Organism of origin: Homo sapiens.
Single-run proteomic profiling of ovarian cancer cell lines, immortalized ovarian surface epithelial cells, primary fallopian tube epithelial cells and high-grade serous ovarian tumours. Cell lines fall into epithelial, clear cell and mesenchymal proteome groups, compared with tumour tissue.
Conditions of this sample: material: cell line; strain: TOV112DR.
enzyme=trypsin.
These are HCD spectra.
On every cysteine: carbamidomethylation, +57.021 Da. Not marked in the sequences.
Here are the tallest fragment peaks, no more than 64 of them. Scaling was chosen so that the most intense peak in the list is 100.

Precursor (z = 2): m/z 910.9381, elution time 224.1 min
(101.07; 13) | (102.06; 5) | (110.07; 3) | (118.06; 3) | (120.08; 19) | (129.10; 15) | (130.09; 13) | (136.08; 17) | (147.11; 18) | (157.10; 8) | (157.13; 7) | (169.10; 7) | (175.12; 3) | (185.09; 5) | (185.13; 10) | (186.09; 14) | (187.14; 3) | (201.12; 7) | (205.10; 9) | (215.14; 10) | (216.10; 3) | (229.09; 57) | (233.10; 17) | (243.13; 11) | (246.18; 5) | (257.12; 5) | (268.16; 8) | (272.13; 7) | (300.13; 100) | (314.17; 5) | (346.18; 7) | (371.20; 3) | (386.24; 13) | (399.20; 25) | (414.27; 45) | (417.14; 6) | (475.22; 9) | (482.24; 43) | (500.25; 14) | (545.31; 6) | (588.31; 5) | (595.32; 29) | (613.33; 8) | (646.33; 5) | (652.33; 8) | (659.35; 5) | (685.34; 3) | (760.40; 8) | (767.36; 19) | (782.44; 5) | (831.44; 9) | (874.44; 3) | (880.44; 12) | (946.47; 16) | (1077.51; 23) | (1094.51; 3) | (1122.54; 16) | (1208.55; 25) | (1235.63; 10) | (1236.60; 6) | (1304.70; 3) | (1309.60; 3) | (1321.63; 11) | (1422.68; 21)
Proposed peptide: [Carbamyl]-GQAVTLMMDATNMPAVK (99%)
Mods: carbamylation on the N-terminus
Elemental formula: C75H129N21O25S3
Calculated mass: 1819.8631 Da
Bonds covered: 14 of 16
Protein: Squalene synthase (FDFT1, P37268)
Measured neutral mass: 1819.862 Da
What each peak is:
(101.07; 13) "immonium Q" | (102.06; 5) "?" | (110.07; 3) "?" | (118.06; 3) "?" | (120.08; 19) "?" | (129.10; 15) "y1-H2O" | (130.09; 13) "y1-NH3" | (136.08; 17) "?" | (147.11; 18) "y1" | (157.10; 8) "?" | (157.13; 7) "?" | (169.10; 7) "internal PA" | (175.12; 3) "?" | (185.09; 5) "?" | (185.13; 10) "?" | (186.09; 14) "?" | (187.14; 3) "internal TL-CO" | (201.12; 7) "internal VT" | (205.10; 9) "?" | (215.14; 10) "internal TL" | (216.10; 3) "internal TN" | (229.09; 57) "b2" | (233.10; 17) "?" | (243.13; 11) "?" | (246.18; 5) "y2" | (257.12; 5) "?" | (268.16; 8) "internal PAV" | (272.13; 7) "a3" | (300.13; 100) "b3" | (314.17; 5) "?" | (346.18; 7) "internal TLM" | (371.20; 3) "a4" | (386.24; 13) "?" | (399.20; 25) "b4" | (414.27; 45) "y4" | (417.14; 6) "?" | (475.22; 9) "?" | (482.24; 43) "b5-H2O" | (500.25; 14) "b5" | (545.31; 6) "y5" | (588.31; 5) "?" | (595.32; 29) "b6-H2O" | (613.33; 8) "b6" | (646.33; 5) "?" | (652.33; 8) "?" | (659.35; 5) "y6" | (685.34; 3) "?" | (760.40; 8) "y7" | (767.36; 19) "?" | (782.44; 5) "?" | (831.44; 9) "y8" | (874.44; 3) "?" | (880.44; 12) "?" | (946.47; 16) "y9" | (1077.51; 23) "y10" | (1094.51; 3) "?" | (1122.54; 16) "?" | (1208.55; 25) "y11" | (1235.63; 10) "?" | (1236.60; 6) "?" | (1304.70; 3) "?" | (1309.60; 3) "?" | (1321.63; 11) "y12" | (1422.68; 21) "y13"